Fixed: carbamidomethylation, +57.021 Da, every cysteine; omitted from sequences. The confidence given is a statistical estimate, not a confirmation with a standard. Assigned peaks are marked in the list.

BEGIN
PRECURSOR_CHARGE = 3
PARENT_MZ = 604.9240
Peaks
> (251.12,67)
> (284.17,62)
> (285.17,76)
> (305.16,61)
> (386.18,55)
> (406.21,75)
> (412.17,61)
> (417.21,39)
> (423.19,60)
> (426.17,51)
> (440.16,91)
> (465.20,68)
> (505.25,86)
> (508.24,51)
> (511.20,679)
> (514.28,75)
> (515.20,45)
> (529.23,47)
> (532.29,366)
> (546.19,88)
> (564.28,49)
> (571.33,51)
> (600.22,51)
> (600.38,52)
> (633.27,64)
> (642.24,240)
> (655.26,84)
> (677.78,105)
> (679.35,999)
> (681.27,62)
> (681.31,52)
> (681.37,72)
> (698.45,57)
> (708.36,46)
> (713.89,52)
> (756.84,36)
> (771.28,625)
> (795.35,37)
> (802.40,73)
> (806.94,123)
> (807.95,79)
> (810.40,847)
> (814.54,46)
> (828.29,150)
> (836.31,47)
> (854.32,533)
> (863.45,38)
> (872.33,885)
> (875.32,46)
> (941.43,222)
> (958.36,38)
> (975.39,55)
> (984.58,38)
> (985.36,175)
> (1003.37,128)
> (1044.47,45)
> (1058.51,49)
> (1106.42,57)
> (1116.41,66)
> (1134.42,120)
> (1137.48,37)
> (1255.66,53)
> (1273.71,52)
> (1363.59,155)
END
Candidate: no peptide assigned

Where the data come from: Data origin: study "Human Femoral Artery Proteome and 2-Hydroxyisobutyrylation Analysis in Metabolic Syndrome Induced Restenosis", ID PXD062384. Organism(s): Homo sapiens. The proteins underwent trypsin digestion. The spectra were recorded on timsTOF Pro. Note that fragments of known charge are reported as if singly charged.